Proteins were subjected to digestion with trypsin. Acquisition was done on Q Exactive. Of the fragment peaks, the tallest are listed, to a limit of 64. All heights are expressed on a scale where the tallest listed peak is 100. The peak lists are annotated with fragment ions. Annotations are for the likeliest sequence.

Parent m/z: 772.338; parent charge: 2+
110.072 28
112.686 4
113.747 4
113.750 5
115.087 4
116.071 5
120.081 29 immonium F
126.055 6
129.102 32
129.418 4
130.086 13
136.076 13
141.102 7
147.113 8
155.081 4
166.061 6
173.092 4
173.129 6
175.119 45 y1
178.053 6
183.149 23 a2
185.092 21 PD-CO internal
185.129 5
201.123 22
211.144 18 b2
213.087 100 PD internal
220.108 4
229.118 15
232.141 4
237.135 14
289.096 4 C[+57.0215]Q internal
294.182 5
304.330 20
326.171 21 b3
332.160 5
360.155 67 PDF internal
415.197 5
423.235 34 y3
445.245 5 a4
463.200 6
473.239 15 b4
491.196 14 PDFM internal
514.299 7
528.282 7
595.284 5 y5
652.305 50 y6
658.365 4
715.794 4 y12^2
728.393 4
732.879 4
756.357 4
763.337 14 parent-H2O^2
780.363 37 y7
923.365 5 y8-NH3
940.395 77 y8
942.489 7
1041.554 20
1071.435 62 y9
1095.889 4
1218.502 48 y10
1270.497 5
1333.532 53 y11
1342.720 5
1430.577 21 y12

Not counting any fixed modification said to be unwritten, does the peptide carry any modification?
Yes, this peptide has carbamidomethylation on C6.

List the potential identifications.
IPDFMC[+57.0215]QGGDFTR
Confidence in the match: 0.99

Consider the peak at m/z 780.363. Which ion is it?
The ion y7 accounts for m/z 780.363: the last 7 residues (QGGDFTR), charge 1+.

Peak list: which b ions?
b2, b3 and b4.